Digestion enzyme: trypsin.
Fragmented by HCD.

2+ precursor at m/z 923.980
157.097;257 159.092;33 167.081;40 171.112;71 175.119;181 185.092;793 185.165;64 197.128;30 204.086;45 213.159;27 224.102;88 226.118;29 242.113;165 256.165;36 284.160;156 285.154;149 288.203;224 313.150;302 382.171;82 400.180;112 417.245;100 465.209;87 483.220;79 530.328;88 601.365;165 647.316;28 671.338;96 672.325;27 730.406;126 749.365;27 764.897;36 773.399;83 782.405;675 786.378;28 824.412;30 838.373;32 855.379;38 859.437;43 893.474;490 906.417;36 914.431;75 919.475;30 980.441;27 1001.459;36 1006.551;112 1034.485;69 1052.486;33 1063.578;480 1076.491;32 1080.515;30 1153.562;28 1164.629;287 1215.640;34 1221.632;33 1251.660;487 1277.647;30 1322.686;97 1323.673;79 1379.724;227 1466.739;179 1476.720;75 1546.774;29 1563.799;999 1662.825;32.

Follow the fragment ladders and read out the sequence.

The precursor at m/z 923.980 with charge 2+ has a neutral mass of 1845.945 Da.

y series, read from the C-terminus, starting from water plus a proton (19.018):
y1 175.119: +156.101 = R
y2 288.203: +113.084 = L/I
y3 417.245: +129.042 = E
y4 530.328: +113.083 = L/I
y5 601.365: +71.037 = A
y6 730.406: +129.041 = E
y7 893.474: +163.068 = Y
y8 1006.551: +113.077 = L/I
y9 1063.578: +57.027 = G
y10 1164.629: +101.051 = T
y11 1251.660: +87.031 = S
y12 1322.686: +71.026 = A
y13 1379.724: +57.038 = G
y14 1466.739: +87.015 = S
y15 1563.799: +97.060 = P
Subtract the last y ion from the whole peptide (MH+): 283.15 = a gap (residues unknown)

The b series goes from the N-terminus, and its starting value is a proton (1.007):
b2 185.092: +184.085 = a gap that could be P + S
b3 284.160: +99.068 = V

Partial sequence: (184.085 Da)VPSGASTGLYEALELR. L = Leu or Ile.

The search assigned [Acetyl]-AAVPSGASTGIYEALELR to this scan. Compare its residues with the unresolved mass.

[Acetyl]-AA accounts for the 184.085 gap (calc. 184.085).
Total: 1845.947 Da calculated, 1845.945 Da from the precursor.

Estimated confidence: 0.99
Fragment ions: 157.10 [a2]; 167.08 [b2-H2O]; 171.11 [int AV]; 175.12 [y1]; 185.09 [b2]; 197.13 [int VP]; 224.10 [int PSG-H2O]; 242.11 [int PSG]; 256.17 [a3]; 284.16 [b3]; 288.20 [y2]; 313.15 [int PSGA]; 400.18 [int PSGAS]; 417.25 [y3]; 530.33 [y4]; 601.37 [y5]; 730.41 [y6]; 773.40 [y15-H2O²⁺]; 782.41 [y15²⁺]; 893.47 [y7]; 1006.55 [y8]; 1063.58 [y9]; 1164.63 [y10]; 1251.66 [y11]; 1322.69 [y12]; 1379.72 [y13]; 1466.74 [y14]; 1546.77 [y15-NH3]; 1563.80 [y15]